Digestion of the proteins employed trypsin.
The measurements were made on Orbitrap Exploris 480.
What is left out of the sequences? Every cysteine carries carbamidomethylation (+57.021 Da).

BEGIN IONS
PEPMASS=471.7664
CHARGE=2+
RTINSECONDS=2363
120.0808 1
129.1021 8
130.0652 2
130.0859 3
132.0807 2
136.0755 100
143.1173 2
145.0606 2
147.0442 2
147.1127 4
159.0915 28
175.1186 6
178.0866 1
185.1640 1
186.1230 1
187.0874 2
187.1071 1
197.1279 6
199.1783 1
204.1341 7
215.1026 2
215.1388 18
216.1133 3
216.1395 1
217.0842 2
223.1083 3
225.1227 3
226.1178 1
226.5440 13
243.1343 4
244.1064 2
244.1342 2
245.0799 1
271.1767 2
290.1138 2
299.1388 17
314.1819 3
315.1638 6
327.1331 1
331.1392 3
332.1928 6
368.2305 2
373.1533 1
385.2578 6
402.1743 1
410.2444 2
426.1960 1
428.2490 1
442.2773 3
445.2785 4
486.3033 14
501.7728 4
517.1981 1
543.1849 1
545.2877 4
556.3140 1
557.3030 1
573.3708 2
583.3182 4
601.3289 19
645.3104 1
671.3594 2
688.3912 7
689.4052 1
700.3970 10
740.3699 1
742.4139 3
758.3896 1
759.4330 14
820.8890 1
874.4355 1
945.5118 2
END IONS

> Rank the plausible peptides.
ELVDTPIR
How sure: fairly confident
Competing matches: EIVDTPIR, doubtful

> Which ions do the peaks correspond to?
175.1186 y1, 215.1388 a2, 225.1227 b2-H2O, 243.1343 b2, 271.1767 y2-NH3, 368.2305 y3-NH3, 385.2578 y3, 486.3033 y4, 583.3182 y5-H2O, 601.3289 y5, 700.3970 y6
Looks chimeric with: YYSGWADKIQGK [z=3] - 147.1127 y1, 204.1341 y2, 327.1331 b2, 332.1928 y3, 445.2785 y4, 573.3708 y5, 759.4330 y7, 945.5118 y8